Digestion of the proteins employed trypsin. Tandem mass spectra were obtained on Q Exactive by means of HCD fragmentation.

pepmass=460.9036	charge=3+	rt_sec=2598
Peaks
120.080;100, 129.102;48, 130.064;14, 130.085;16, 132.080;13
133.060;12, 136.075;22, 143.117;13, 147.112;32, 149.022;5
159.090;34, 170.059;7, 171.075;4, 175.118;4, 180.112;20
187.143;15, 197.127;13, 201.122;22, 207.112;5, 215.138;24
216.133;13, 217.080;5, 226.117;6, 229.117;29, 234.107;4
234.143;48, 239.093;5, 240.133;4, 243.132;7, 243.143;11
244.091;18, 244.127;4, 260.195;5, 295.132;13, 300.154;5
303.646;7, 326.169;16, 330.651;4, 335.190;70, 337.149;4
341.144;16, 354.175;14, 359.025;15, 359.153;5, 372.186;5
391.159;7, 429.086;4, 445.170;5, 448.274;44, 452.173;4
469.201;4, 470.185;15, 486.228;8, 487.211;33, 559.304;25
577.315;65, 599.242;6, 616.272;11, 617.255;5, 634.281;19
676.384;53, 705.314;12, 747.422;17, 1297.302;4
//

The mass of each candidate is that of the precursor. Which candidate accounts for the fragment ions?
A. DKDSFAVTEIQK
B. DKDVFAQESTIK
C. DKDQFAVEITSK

Option C. Tally of matched b and y ions: 3 for A, 6 for B and 12 for C.

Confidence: 0.99
Annotation: 147.112 (y1 +K); 234.143 (y2 +S); 335.190 (y3 +T); 448.274 (y4 +I); 577.315 (y5 +E); 676.384 (y6 +V); 747.422 (y7 +A); 244.127 (b2 +DK); 359.153 (b3 +D); 487.211 (b4 +Q); 634.281 (b5 +F); 705.314 (b6 +A); 129.102 (y1-H2O); 130.085 (y1-NH3); 559.304 (y5-H2O); 226.117 (b2-H2O); 341.144 (b3-H2O); 171.075 (b3-H2O^2+); 469.201 (b4-H2O); 470.185 (b4-NH3); 616.272 (b5-H2O); 617.255 (b5-NH3); 216.133 (a2); 187.143 (internal-IT-CO); 197.127 (internal-IT-H2O); 201.122 (internal-VE-CO); 215.138 (internal-IT); 229.117 (internal-VE); 243.132 (internal-EI); 244.091 (internal-DQ); 300.154 (internal-AVE); 372.186 (internal-KDQ); 391.159 (internal-DQF); 120.080 (immonium F)